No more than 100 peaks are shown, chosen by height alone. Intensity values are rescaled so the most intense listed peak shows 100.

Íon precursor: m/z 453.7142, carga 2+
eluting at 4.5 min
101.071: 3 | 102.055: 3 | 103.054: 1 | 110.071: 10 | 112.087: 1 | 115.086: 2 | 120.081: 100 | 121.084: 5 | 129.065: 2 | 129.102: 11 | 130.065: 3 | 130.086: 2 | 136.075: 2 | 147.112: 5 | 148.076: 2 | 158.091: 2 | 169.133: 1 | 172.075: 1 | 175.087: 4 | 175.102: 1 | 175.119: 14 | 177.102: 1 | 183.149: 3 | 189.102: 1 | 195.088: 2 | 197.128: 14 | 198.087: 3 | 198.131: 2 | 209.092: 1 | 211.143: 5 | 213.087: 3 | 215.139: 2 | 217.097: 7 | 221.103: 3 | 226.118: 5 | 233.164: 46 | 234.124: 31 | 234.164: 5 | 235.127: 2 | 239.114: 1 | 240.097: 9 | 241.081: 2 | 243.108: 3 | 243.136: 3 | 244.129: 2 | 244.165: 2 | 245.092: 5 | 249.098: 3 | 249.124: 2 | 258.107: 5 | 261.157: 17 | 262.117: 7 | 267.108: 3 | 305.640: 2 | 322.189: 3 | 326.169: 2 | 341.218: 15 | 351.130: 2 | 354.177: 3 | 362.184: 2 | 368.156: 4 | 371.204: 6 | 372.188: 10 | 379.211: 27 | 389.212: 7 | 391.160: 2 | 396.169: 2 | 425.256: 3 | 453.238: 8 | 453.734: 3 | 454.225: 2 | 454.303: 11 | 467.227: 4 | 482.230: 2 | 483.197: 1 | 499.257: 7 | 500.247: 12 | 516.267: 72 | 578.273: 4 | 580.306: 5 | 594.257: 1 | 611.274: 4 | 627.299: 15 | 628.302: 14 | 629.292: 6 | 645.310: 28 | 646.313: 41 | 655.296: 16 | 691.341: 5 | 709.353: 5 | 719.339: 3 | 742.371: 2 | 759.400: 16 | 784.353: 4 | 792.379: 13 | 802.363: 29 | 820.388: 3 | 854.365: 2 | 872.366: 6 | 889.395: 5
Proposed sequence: NFEHGFR
ID confidence: 99%
Modifications: none
Chemical formula: C41H55N13O11
Calculated mass: 905.4144 Da
Mass error: -0.6 ppm
Explained intensity: 43%
Bond coverage: 6 of 6
Fragment matches: 102.055 -> immonium E, 110.071 -> immonium H, 112.087 -> immonium R-NH3, 120.081 -> immonium F, 121.084 -> immonium F M+1, 158.091 -> y(1)-NH3, 175.119 -> y(1), 195.088 -> int HG, 234.124 -> a(2), 235.127 -> a(2) M+1, 239.114 -> int EH-CO, 245.092 -> b(2)-NH3, 249.098 -> int EH-H2O, 262.117 -> b(2), 267.108 -> int EH, 322.189 -> y(2), 362.184 -> y(3)-NH3, 379.211 -> y(3), 391.160 -> b(3), 516.267 -> y(4), 627.299 -> y(5)-H2O, 645.310 -> y(5), 792.379 -> y(6)

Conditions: Proteins were cut into peptides with trypsin. The instrument used was Orbitrap Fusion Lumos.